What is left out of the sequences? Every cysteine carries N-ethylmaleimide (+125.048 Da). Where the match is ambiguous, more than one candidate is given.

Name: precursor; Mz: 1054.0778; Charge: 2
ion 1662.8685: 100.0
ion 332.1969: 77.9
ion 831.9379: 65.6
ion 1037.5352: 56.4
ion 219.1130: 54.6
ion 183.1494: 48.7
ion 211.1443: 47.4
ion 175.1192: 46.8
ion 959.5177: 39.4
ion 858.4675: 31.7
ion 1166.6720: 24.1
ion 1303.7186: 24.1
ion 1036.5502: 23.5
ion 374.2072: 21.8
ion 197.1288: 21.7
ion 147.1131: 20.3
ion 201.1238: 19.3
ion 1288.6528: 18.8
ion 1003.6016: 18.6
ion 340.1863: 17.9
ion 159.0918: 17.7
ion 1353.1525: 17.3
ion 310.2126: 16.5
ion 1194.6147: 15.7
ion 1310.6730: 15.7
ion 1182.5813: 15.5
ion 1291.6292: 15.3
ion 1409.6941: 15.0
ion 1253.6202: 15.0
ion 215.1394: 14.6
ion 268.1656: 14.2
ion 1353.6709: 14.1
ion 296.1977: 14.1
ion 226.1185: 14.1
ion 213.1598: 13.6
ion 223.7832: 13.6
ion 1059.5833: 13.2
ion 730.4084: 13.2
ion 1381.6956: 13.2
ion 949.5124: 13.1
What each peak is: y1 at 175.1192, b2 at 219.1130, b3 at 332.1969, y14^2+ at 831.9379, y9 at 1003.6016, y10 at 1166.6720, y11 at 1303.7186, y14 at 1662.8685
Best match: AFLLPDFHYITLMISGIR
Confidence: 0.90
Modified residues: none
Elemental formula: C101H155N23O24S
Mass error: +3.5 ppm
Share of listed intensity explained: 38%
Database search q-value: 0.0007
Protein: Staphylococcal nuclease domain-containing protein 1 (Tudor-SN, Q9W0S7)
Location: 212-229
Organism: Drosophila melanogaster
Neutral mass: 2106.141 Da

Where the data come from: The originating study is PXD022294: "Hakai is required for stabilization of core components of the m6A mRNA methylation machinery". Biological source: Drosophila melanogaster. The enzyme used for digestion was trypsin. Setup: Q Exactive Plus, HCD.